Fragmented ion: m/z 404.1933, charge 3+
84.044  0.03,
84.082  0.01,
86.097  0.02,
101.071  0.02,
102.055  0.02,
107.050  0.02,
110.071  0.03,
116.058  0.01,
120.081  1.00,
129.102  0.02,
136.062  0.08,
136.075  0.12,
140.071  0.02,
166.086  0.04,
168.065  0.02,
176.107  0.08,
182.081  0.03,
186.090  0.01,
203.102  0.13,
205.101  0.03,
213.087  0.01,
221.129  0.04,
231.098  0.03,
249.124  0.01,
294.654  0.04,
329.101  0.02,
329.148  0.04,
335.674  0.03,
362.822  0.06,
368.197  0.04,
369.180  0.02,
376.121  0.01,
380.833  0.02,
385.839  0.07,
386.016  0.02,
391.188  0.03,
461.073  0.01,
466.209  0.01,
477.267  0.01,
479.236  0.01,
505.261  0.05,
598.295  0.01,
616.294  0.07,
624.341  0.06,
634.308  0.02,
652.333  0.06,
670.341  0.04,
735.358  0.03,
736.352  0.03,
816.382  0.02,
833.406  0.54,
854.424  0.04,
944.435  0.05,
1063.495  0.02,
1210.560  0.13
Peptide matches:
* FTEPNRHFY (99%)
PTMs: none
Formula: C57H75N15O15
Theoretical neutral mass: 1209.5567 Da
Backbone bonds with an ion: 7 of 8
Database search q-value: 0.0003
Measured neutral mass: 1209.558 Da
Residues whose order the peaks leave open: N5-R6
Peak labels:
immonium E-H2O: 84.044
immonium E: 102.055
immonium H: 110.071
immonium F: 120.081
immonium Y: 136.075
y1: 182.081
internal TE-CO: 203.102
internal TE-H2O: 213.087
a2: 221.129
internal TE: 231.098
b2: 249.124
y2: 329.148
y3: 466.209
internal PNRH: 505.261
internal PNRHF: 652.333
y5: 736.352
y6-NH3: 816.382
y6: 833.406
y7-H2O: 944.435
y8: 1063.495
p: 1210.560

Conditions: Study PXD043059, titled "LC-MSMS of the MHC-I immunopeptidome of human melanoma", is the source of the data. The sample is from Homo sapiens. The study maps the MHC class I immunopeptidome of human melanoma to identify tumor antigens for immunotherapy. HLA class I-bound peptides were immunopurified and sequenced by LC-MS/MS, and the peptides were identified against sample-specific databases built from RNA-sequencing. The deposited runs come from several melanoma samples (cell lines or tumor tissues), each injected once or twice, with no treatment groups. Conditions of this sample: extract: MHC class I immunoprecipitated peptides. The peptides were not produced by a protease digestion step. Acquired on orbitrap.